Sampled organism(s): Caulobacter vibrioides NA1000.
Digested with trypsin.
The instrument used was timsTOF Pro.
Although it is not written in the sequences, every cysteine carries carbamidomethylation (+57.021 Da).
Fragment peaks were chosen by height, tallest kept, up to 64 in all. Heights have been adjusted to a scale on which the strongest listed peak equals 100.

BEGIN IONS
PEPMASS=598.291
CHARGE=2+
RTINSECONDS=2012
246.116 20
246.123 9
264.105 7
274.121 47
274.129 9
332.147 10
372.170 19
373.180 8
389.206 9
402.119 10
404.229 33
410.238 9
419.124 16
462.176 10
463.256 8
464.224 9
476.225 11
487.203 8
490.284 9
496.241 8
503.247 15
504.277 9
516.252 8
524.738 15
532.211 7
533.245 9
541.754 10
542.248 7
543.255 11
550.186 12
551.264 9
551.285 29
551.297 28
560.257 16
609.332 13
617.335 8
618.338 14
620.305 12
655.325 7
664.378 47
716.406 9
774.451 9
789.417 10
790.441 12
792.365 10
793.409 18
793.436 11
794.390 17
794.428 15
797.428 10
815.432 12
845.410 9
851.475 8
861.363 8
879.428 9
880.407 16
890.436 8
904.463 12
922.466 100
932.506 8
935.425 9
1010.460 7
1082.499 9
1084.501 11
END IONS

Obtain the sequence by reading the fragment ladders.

The 2+ precursor at m/z 598.291 corresponds to a neutral mass of 1194.567 Da.

y series, reading in from the C-terminus, initial value water plus a proton (19.018):
y 404.229: +385.211 = a gap that this step does not resolve
y 551.297: +147.068 = F
y 664.378: +113.081 = L/I
y 793.436: +129.058 = E
y 922.466: +129.030 = E
y 1082.499: +160.033 = C(+57.02)
From the final y ion to the full peptide (MH+): 113.08 = L/I

Beginning at a proton (1.007), read the b ions from the N-terminus:
b2 274.121: +273.114 = a gap, perhaps C(+57.02) + L/I, or S + W
b4 532.211: +258.090 = a mass that would fit E + E
b6 792.365: +260.154 = a gap, perhaps F + L/I
Whole peptide (MH+, less water) minus the last b ion: 385.20 = a gap that this step does not resolve

Sequence with mass gaps: LCEELF<gap 385.211>. L is written for L/I.

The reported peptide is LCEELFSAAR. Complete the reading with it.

The gap of 385.211 is SAAR, calculated 385.207.
Calculated mass 1194.570 Da; observed 1194.567 Da.

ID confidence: 99%
Fragment assignments:
274.121 → b2
404.229 → y4
419.124 → int. CEE
532.211 → b4
533.245 → y9-NH3 2+
541.754 → y9 2+
551.297 → y5
664.378 → y6
792.365 → b6
793.436 → y7
904.463 → y8-H2O
922.466 → y8
1082.499 → y9